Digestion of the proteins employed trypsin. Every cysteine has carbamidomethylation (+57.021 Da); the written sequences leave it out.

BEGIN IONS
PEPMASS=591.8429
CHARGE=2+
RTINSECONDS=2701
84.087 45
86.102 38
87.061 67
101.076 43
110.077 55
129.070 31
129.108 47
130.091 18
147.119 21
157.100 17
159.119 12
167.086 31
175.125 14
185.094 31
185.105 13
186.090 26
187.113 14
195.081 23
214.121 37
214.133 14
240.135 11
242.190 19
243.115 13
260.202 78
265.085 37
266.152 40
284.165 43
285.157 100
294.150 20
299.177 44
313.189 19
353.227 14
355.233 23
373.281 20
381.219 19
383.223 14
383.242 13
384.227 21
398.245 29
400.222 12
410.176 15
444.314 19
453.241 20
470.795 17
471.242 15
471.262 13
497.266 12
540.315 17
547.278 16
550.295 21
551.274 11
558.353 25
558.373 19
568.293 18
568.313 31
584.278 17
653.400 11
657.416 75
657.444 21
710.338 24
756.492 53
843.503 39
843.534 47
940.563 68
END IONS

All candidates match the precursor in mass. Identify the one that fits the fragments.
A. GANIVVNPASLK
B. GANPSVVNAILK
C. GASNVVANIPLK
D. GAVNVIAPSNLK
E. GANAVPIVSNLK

Selected: B, GANPSVVNAILK.

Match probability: 99%
Assignments: {"260.202": "y2 +LK", "373.281": "y3 +I", "444.314": "y4 +A", "558.353": "y5 +N", "657.416": "y6 +V", "756.492": "y7 +V", "843.534": "y8 +S", "940.563": "y9 +P", "470.795": "y9(2+)", "129.070": "b2 +GA", "243.115": "b3 +N", "130.091": "y1-17", "242.190": "y2-18", "410.176": "b5-17", "266.152": "PSV-18 internal", "284.165": "PSV internal", "285.157": "VNA internal", "299.177": "NAI internal", "313.189": "VVN internal", "383.223": "PSVV internal", "384.227": "VVNA internal", "398.245": "VNAI internal", "400.222": "SVVN internal", "497.266": "PSVVN internal", "568.313": "PSVVNA internal"}